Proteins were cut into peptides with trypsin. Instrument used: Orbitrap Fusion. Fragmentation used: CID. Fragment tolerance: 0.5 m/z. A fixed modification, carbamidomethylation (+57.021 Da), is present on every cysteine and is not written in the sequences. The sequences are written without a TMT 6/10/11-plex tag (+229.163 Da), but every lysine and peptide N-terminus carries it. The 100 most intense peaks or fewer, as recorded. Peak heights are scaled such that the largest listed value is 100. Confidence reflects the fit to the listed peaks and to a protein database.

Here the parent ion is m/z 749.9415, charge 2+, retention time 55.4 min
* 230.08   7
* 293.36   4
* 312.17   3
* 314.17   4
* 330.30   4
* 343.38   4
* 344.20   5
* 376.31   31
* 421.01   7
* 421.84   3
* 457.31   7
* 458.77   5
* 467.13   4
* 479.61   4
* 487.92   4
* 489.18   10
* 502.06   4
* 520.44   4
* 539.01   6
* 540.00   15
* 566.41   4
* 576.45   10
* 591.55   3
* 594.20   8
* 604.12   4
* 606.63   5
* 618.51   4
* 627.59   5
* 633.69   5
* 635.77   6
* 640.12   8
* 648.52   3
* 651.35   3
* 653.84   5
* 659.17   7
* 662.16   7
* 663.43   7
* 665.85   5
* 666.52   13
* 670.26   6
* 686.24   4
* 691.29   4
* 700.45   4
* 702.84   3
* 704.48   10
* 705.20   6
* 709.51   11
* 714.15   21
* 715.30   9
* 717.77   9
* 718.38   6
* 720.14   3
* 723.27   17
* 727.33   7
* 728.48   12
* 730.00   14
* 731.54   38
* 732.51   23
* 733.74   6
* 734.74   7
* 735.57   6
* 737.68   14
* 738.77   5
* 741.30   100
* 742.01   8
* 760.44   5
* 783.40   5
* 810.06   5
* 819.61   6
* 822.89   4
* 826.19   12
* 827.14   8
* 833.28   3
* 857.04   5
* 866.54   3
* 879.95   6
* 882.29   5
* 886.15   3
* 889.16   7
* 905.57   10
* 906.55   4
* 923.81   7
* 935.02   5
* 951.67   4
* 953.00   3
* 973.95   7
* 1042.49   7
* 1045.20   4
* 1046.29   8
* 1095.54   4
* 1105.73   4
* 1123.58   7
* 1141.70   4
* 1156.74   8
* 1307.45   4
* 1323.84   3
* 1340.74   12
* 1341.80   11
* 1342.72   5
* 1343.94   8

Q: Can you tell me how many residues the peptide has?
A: 9 residues.

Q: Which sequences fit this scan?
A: {"INHSNQSIK": "very high"}

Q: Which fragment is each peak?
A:
precursor-H2O++	741.30
y1	376.31
y4	704.48
y6	905.57
y3	576.45
y8	1156.74
b8	1123.58
b2	457.31
b4-H2O	663.43
b1	343.38
a3	566.41
b8-H2O	1105.73

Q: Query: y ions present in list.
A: y1, y3, y4, y6 and y8.